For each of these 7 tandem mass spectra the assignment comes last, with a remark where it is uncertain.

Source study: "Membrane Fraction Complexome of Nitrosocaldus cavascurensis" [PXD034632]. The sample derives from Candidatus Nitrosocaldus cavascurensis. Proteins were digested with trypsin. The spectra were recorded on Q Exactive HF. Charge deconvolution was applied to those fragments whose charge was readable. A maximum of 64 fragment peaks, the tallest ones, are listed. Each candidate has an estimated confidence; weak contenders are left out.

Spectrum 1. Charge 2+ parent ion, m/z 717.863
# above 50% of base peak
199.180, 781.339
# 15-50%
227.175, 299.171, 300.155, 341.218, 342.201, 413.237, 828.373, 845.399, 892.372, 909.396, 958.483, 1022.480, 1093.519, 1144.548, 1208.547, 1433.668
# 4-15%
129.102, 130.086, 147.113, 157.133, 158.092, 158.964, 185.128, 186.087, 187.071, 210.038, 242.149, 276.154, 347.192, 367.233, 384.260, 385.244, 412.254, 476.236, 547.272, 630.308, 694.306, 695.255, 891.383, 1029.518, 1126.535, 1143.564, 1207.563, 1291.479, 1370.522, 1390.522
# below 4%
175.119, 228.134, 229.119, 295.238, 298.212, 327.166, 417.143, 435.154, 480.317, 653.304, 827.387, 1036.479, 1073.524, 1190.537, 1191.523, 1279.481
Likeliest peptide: LIN[Deamidated]ALQSM[Oxidation]AEAEK
Match probability: 99%
Source protein: Uncharacterized protein (NCAV_1162, A0A2K5ARU7)
Position in protein: 226-238
Organism: Candidatus Nitrosocaldus
Order not shown by the fragments: none
Assigned peaks: 129.102 -> y1-H2O+ | 130.086 -> y1-NH3+ | 147.113 -> y1+ | 157.133 -> int(AL-CO) | 185.128 -> int(AL) | 187.071 -> int(N[Deamidated]A) | 199.180 -> a2+ | 227.175 -> b2+ | 229.119 -> int(IN[Deamidated]) | 242.149 -> int(LQ) | 276.154 -> y2+ | 300.155 -> int(IN[Deamidated]A) | 342.201 -> b3+ | 347.192 -> y3+ | 385.244 -> a4+ | 413.237 -> b4+ | 435.154 -> int(SM[Oxidation]AE) | 476.236 -> y4+ | 547.272 -> y5+ | 630.308 -> y6-CH4SO+ | 694.306 -> y6+ | 781.339 -> y7+ | 845.399 -> y8-CH4SO+ | 891.383 -> y8-H2O+ | 892.372 -> y8-NH3+ | 909.396 -> y8+ | 958.483 -> y9-CH4SO+ | 1022.480 -> y9+ | 1029.518 -> y10-CH4SO+ | 1093.519 -> y10+ | 1144.548 -> y11-CH4SO+ | 1190.537 -> y11-H2O+ | 1191.523 -> y11-NH3+ | 1208.547 -> y11+

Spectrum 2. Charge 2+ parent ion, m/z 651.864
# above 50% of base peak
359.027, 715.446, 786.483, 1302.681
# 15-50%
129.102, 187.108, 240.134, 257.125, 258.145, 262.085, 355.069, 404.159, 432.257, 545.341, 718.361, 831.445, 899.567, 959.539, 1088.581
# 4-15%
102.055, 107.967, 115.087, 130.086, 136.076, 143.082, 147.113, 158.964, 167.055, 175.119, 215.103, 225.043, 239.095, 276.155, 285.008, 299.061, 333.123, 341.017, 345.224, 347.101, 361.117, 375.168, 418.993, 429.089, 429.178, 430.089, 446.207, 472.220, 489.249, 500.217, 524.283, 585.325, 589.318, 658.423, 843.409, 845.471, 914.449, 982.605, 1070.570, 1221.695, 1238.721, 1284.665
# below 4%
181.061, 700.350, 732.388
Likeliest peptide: AANM[Oxidation]LAGIISGLR
Match probability: 99%
Source protein: K(+)-insensitive pyrophosphate-energized proton pump (hppA, A0A2K5AQX4)
Position in protein: 359-371
Organism: Candidatus Nitrosocaldus
Order not shown by the fragments: G11-L12
Assigned peaks: 115.087 -> a2+ | 143.082 -> b2+ | 175.119 -> y1+ | 240.134 -> int(ISG-H2O) | 257.125 -> b3+ | 258.145 -> int(ISG) | 333.123 -> int(ANM[Oxidation]) | 345.224 -> y3+ | 375.168 -> int(NM[Oxidation]L) | 404.159 -> b4+ | 432.257 -> y4+ | 446.207 -> int(ANM[Oxidation]L) | 500.217 -> b5-NH3+ | 524.283 -> b6-CH4SO+ | 545.341 -> y5+ | 658.423 -> y6+ | 715.446 -> y7+ | 786.483 -> y8+ | 899.567 -> y9+ | 982.605 -> y10-CH4SO+

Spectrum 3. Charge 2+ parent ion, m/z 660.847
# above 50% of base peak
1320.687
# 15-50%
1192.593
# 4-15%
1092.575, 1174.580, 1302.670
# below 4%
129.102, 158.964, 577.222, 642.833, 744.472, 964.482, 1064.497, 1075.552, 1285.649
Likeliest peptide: VEPNDREALKK with a sodium ion in place of a proton (+21.982 Da) (unlocalised)
Match probability: 40%
Assigned peaks: 129.102 -> y1-H2O+ | 577.222 -> b5+ | 744.472 -> y6+ | 1075.552 -> y9-NH3+ | 1092.575 -> y9+ | 1174.580 -> b10+ | 1320.687 -> prec+

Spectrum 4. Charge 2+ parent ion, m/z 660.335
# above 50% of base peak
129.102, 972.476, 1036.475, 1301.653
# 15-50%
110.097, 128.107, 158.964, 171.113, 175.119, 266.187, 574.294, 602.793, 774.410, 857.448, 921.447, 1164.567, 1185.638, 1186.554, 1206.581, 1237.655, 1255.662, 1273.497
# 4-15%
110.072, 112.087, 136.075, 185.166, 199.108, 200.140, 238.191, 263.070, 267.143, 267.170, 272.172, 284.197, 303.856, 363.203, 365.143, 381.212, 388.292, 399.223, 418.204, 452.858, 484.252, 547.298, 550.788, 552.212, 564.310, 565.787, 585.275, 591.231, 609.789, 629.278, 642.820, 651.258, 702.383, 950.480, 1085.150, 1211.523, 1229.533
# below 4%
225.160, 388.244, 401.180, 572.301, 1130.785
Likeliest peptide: [Acetyl]-LKDM[Oxidation]LSGVNER
Match probability: 70%
Assigned peaks: 112.087 -> Imm-R-NH3 | 128.107 -> a1+ | 175.119 -> y1+ | 266.187 -> b2-H2O+ | 267.170 -> b2-NH3+ | 284.197 -> b2+ | 381.212 -> b3-H2O+ | 399.223 -> b3+ | 401.180 -> y3-NH3+ | 418.204 -> y3+ | 574.294 -> y5+ | 774.410 -> y7+ | 857.448 -> y8-CH4SO+ | 921.447 -> y8+ | 972.476 -> y9-CH4SO+ | 1036.475 -> y9+ | 1164.567 -> y10+

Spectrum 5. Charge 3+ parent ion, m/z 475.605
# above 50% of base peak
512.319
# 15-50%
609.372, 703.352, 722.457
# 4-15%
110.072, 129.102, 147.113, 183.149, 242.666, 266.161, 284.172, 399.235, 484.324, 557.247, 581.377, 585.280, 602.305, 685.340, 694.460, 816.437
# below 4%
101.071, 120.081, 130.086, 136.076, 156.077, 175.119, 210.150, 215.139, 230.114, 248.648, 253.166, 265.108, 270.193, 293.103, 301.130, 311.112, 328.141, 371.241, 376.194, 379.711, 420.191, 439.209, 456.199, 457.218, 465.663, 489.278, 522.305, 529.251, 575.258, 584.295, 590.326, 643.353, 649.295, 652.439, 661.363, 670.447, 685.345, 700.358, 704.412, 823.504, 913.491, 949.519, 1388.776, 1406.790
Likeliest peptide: IRELPITQW[Trp->Kynurenin]HK
Match probability: 90%
Source protein: Uncharacterized protein (NCAV_1162, A0A2K5ARU7)
Position in protein: 215-225
Organism: Candidatus Nitrosocaldus
Order not shown by the fragments: I1-R2, Q8-W9
Assigned peaks: 101.071 -> Imm-Q | 110.072 -> Imm-H | 129.102 -> y1-H2O+ | 130.086 -> y1-NH3+ | 147.113 -> y1+ | 215.139 -> int(IT) | 230.114 -> int(TQ) | 253.166 -> b2-NH3+ | 266.161 -> y2-H2O+ | 270.193 -> b2+ | 284.172 -> y2+ | 328.141 -> int(W[Trp->Kynurenin]H) | 371.241 -> a3+ | 399.235 -> b3+ | 420.191 -> int(TQW[Trp->Kynurenin]) | 456.199 -> int(QW[Trp->Kynurenin]H) | 457.218 -> y3-NH3+ | 484.324 -> a4+ | 512.319 -> b4+ | 557.247 -> int(TQW[Trp->Kynurenin]H) | 581.377 -> a5+ | 584.295 -> y4-H2O+ | 585.280 -> y4-NH3+ | 602.305 -> y4+ | 609.372 -> b5+ | 685.340 -> y5-H2O+ | 694.460 -> a6+ | 703.352 -> y5+ | 722.457 -> b6+ | 816.437 -> y6+ | 823.504 -> b7+ | 913.491 -> y7+

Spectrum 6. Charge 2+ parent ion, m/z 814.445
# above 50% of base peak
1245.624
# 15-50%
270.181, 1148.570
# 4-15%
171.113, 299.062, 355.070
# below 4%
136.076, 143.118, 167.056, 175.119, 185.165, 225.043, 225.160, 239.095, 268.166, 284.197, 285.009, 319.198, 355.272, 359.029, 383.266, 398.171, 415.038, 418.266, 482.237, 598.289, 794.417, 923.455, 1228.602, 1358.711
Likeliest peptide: AVVLPPQENVVYSGR
Match probability: 99%
Source protein: YNCE-like beta-propeller domain-containing protein (NCAV_0415, A0A2K5APS5)
Position in protein: 59-73
Organism: Candidatus Nitrosocaldus
Order not shown by the fragments: A1-V2, P6-Q7, N9-V11, Y12-G14
Assigned peaks: 136.076 -> Imm-Y | 143.118 -> a2+ | 171.113 -> b2+ | 175.119 -> y1+ | 270.181 -> b3+ | 355.272 -> a4+ | 383.266 -> b4+ | 482.237 -> y4+ | 794.417 -> y7+ | 923.455 -> y8+ | 1148.570 -> y10+ | 1228.602 -> y11-NH3+ | 1245.624 -> y11+ | 1358.711 -> y12+

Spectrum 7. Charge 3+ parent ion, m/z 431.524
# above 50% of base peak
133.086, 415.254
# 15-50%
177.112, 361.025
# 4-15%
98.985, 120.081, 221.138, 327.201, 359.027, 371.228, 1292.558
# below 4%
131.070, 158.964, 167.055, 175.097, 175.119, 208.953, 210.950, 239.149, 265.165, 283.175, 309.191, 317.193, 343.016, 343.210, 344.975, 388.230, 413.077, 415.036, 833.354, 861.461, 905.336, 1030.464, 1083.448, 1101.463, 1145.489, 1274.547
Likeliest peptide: FDAFGTLDAAAR plus a calcium ion in place of two protons (+37.947 Da), site not determined
Match probability: 40%
Assigned peaks: 120.081 -> Imm-F | 175.119 -> y1+ | 317.193 -> y3+ | 388.230 -> y4+ | 905.336 -> b8+ | 1030.464 -> y10+ | 1145.489 -> y11+ | 1292.558 -> prec+